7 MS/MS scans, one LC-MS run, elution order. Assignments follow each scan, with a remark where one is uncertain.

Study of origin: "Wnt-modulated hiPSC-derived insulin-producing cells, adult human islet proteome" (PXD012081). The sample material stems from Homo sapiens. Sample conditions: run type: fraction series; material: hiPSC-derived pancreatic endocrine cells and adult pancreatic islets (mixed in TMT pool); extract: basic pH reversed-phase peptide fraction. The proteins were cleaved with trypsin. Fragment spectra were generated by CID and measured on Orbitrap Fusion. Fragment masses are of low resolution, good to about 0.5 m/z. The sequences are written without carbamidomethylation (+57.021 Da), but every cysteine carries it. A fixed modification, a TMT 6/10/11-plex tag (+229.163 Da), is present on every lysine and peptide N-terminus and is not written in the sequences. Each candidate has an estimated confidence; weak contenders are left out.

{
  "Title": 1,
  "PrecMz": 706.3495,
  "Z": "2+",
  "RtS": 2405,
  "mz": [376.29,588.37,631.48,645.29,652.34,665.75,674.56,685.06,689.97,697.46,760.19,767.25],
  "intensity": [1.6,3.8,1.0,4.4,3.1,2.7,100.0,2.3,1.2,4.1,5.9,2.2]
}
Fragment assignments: [(376.29, "y1"), (645.29, "b3"), (652.34, "y3"), (697.46, "prec-18(2+)"), (760.19, "b4"), (767.25, "y4")]
Suggested sequence: NWDDM[Oxidation]EK
Reliability: fair

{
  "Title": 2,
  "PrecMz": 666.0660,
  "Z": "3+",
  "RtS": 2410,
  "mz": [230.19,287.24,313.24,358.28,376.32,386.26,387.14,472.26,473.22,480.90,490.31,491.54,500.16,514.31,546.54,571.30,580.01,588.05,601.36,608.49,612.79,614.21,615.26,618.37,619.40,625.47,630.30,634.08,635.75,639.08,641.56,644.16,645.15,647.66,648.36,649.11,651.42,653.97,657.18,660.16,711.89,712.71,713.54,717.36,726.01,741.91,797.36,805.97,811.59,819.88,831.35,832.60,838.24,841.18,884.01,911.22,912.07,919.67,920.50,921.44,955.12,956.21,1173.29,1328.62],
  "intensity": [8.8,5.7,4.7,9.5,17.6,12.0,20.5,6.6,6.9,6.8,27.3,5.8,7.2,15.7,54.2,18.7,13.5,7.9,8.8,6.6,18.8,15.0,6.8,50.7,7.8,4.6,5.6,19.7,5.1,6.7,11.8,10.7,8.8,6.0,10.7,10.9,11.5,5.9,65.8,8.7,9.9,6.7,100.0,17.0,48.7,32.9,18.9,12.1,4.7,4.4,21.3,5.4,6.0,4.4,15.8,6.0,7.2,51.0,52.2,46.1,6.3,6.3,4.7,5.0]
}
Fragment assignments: [(287.24, "b1"), (358.28, "a2 or y1-18"), (376.32, "y1"), (386.26, "b2"), (387.14, "y7(3+)"), (480.90, "y5(2+)"), (514.31, "b3"), (546.54, "y3"), (571.30, "b4"), (580.01, "y7(2+)"), (608.49, "y8(2+)"), (651.42, "b5-17"), (660.16, "prec-18(3+)"), (713.54, "y10(2+)"), (726.01, "b11(2+)"), (741.91, "y11(2+)"), (805.97, "y12(2+)")]
Suggested sequence: GVQGPP[Oxidation]GPTGKP[Oxidation]GK
Reliability: tentative
Next best: GVQGP[Oxidation]PGPTGKP[Oxidation]GK, speculative

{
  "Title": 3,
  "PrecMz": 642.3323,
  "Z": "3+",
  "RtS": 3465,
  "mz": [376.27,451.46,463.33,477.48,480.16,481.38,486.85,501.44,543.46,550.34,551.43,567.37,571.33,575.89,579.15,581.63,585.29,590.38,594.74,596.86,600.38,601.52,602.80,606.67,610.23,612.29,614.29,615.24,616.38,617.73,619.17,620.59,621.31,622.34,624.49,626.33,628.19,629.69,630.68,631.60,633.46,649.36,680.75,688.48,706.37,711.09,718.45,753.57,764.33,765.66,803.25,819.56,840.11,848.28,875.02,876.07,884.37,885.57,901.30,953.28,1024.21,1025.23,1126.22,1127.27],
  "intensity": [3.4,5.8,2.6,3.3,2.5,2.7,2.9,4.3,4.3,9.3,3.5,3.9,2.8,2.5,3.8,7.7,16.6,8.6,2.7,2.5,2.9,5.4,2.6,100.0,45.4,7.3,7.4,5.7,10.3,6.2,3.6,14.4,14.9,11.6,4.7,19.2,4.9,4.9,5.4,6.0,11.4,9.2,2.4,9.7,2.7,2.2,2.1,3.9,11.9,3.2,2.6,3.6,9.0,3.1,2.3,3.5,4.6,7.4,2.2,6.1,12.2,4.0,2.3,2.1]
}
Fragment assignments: [(376.27, "y1"), (463.33, "y2"), (480.16, "b2"), (550.34, "y3"), (551.43, "y3+i"), (649.36, "y4"), (688.48, "b10(2+)"), (711.09, "b4"), (764.33, "y5"), (840.11, "b5"), (901.30, "y6"), (953.28, "b6"), (1024.21, "b7"), (1025.23, "b7+i")]
Suggested sequence: SYCAEIAHN[Deamidated]VSSK
Reliability: firm
Modifications: deamidation on N9
Theoretical neutral mass: 1923.9766 Da
From protein: Large ribosomal subunit protein eL32 (RPL32, P62910)

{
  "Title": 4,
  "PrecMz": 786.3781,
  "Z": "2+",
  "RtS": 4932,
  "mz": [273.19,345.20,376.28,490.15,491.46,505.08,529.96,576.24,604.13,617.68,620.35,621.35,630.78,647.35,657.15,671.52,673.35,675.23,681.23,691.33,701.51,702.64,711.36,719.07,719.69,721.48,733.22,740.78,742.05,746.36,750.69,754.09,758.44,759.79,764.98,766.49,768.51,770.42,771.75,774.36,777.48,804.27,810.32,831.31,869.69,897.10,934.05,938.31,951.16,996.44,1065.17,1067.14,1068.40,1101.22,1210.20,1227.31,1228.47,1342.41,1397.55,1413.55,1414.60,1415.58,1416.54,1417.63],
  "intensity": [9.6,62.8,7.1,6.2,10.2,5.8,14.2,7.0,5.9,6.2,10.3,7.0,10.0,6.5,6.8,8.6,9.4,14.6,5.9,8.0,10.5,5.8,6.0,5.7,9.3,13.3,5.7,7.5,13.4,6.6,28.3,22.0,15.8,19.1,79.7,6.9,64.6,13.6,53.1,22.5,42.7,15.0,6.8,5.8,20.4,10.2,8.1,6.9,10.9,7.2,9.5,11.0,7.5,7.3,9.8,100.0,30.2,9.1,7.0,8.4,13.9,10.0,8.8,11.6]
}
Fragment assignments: [(345.20, "b1"), (490.15, "y4-17"), (505.08, "b2"), (576.24, "b3"), (604.13, "y5-17"), (647.35, "a4"), (657.15, "b4-18"), (675.23, "b4"), (768.51, "y6"), (777.48, "prec-18(2+)"), (804.27, "b5"), (897.10, "y7"), (951.16, "b6"), (996.44, "y8"), (1065.17, "b7"), (1227.31, "y10"), (1228.47, "y10+i"), (1397.55, "b10")]
Suggested sequence: N[Deamidated]CAVEFNFGQR
Reliability: firm
Modifications: deamidation on N1
Theoretical neutral mass: 1570.7401 Da
From protein: Heterogeneous nuclear ribonucleoprotein U-like protein 1 (HNRNPUL1, Q9BUJ2)

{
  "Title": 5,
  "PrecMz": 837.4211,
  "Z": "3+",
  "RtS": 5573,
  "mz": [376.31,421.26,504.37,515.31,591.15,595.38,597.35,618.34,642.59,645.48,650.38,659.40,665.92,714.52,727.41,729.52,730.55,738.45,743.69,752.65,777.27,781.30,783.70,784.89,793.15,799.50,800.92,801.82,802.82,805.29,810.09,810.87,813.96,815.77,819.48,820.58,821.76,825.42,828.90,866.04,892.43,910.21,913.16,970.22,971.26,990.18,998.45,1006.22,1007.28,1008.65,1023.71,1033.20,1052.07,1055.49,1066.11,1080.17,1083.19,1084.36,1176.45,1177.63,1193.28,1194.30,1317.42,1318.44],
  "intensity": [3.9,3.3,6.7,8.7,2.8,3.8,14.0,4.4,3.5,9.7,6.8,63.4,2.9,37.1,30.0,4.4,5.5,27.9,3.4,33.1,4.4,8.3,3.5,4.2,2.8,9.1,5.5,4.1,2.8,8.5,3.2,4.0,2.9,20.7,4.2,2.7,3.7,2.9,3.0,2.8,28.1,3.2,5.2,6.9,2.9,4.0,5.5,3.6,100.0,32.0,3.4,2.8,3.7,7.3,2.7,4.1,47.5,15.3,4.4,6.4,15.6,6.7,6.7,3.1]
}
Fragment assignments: [(515.31, "b3"), (597.35, "y7(2+)"), (618.34, "y3"), (659.40, "b11(2+)"), (714.52, "y9(2+)"), (727.41, "b5"), (752.65, "b12(2+)"), (781.30, "y4"), (799.50, "y11(2+)"), (800.92, "b13(2+)"), (892.43, "y13(2+)"), (910.21, "y5"), (913.16, "b7"), (970.22, "b8"), (971.26, "b8+i"), (998.45, "y15(2+)"), (1007.28, "y6"), (1055.49, "y16(2+)"), (1083.19, "b9"), (1084.36, "b9+i"), (1193.28, "y7"), (1194.30, "y7+i"), (1317.42, "b11"), (1318.44, "b11+i")]
Suggested sequence: NGNPN[Deamidated]GEGLPHWPEYNQK
Reliability: firm
Modifications: deamidation on N5
Theoretical neutral mass: 2509.2392 Da
From protein: Liver carboxylesterase 1 (CES1, P23141)

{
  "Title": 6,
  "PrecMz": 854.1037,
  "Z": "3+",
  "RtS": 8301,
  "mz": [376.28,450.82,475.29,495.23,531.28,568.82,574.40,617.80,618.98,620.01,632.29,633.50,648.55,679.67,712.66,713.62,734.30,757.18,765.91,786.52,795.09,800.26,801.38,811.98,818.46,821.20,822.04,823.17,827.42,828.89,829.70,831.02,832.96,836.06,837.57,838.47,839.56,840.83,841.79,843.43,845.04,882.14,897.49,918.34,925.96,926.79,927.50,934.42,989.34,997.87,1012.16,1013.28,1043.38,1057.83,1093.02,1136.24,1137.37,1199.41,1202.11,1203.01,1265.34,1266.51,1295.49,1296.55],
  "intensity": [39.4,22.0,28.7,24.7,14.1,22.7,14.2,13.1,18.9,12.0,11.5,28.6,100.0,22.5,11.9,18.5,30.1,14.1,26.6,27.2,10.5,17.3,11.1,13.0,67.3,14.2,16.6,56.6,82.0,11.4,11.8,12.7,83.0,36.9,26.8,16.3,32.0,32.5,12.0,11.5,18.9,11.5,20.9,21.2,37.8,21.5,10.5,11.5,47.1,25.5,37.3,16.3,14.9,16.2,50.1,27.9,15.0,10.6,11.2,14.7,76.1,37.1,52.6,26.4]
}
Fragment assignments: [(376.28, "y1"), (475.29, "y2"), (531.28, "b3"), (568.82, "b10(2+)"), (574.40, "y3"), (632.29, "b4"), (633.50, "b11(2+)"), (712.66, "y10(2+)"), (734.30, "y4"), (765.91, "b14-18(2+)"), (786.52, "y11(2+)"), (822.04, "y12(2+)"), (823.17, "b15-18(2+)"), (897.49, "y5"), (918.34, "b8"), (989.34, "b9"), (1012.16, "y6"), (1013.28, "y6+i"), (1043.38, "b18(2+)"), (1093.02, "b19(2+)"), (1136.24, "b10"), (1137.37, "b10+i"), (1265.34, "b11"), (1266.51, "b11+i"), (1295.49, "y9"), (1296.55, "y9+i")]
Suggested sequence: N[Deamidated]SVTGGTAAFEPSVDYCVVK
Reliability: good
Modifications: deamidation on N1
Theoretical neutral mass: 2559.2933 Da
From protein: Multifunctional protein CAD (CAD, P27708)

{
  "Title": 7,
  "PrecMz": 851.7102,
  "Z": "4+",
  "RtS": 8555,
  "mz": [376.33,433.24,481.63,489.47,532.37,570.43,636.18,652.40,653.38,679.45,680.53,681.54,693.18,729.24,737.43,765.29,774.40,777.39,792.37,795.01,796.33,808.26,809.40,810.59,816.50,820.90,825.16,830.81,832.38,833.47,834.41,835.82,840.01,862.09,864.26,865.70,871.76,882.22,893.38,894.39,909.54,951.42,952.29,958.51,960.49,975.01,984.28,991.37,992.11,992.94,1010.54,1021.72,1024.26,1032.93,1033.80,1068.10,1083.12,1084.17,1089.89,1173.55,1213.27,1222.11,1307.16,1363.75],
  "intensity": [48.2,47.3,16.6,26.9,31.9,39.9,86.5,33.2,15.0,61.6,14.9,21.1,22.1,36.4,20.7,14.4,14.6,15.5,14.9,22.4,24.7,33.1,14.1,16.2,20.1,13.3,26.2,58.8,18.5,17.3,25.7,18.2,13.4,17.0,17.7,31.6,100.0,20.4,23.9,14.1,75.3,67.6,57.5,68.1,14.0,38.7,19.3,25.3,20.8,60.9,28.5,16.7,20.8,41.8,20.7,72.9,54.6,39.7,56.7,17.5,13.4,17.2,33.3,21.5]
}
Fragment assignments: [(376.33, "y1"), (433.24, "y2"), (481.63, "b5(2+)"), (532.37, "y3"), (636.18, "b8(2+)"), (679.45, "y4"), (680.53, "y4+i"), (693.18, "y11(2+)"), (729.24, "b10(2+)"), (792.37, "y5"), (810.59, "b11(2+)"), (820.90, "y13(2+)"), (893.38, "y15(2+)"), (1010.54, "b15(2+)"), (1024.26, "y17(2+)"), (1173.55, "y20(2+)"), (1213.27, "y21-18(2+)"), (1222.11, "y21(2+) or b20-18(2+)")]
Suggested sequence: KYGGPPPDSVYSGQQPSVGTEIFVGK, carrying a sodium ion in place of a proton (+21.982 Da) at an undetermined site
Reliability: good
From protein: Heterogeneous nuclear ribonucleoprotein Q (SYNCRIP, O60506)